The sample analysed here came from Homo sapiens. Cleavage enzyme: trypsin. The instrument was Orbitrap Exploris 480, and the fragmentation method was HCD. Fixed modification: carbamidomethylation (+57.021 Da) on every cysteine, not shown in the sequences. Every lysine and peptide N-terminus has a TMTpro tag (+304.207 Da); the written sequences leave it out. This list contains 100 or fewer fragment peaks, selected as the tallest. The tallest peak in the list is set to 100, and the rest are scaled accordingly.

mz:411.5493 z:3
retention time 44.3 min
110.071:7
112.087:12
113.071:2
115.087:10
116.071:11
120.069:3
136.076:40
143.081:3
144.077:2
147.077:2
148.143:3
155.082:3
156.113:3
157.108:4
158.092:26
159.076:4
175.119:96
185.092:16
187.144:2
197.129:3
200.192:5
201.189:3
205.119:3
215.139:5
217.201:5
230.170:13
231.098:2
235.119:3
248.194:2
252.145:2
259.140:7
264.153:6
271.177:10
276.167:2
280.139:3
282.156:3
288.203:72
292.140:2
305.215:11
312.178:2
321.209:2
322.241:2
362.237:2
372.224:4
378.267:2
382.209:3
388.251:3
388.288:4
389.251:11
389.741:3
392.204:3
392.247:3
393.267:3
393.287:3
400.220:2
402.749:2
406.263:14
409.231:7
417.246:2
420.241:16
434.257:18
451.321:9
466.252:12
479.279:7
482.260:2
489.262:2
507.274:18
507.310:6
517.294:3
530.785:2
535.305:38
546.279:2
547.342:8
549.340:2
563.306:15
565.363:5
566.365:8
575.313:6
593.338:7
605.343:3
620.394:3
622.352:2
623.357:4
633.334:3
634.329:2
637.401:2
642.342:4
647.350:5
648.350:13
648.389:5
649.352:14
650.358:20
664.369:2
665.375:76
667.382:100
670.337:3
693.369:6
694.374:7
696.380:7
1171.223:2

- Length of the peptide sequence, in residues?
  A total of 8 residues.

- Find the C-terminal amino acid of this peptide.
  That is arginine (R).

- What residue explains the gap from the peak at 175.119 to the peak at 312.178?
  The interval measures 137.059 and matches histidine (H), residue mass 137.059.

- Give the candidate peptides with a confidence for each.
  DSYPGPHR [secure]

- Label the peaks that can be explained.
  110.071: immonium H, 112.087: immonium R-NH3, 136.076: immonium Y, 157.108: y1-H2O, 158.092: y1-NH3, 175.119: y1, 205.119: y3 2+, 282.156: y5 2+, 292.140: internal GPH, 305.215: whole tag, 312.178: y2, 392.204: y3-NH3, 392.247: a1, 409.231: y3, 420.241: b1, 466.252: y4, 479.279: a2, 489.262: b2-H2O, 507.274: b2, 546.279: y5-NH3, 563.306: y5, 642.342: a3, 670.337: b3

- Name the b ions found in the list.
  b1, b2 and b3.

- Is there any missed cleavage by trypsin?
  It has none.

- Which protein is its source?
  Zinc finger FYVE domain-containing protein 26 (ZFYVE26, Q68DK2), residues 655 to 662.

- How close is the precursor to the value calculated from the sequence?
  m/z calculated: 411.5496. Resulting error: -0.8 ppm.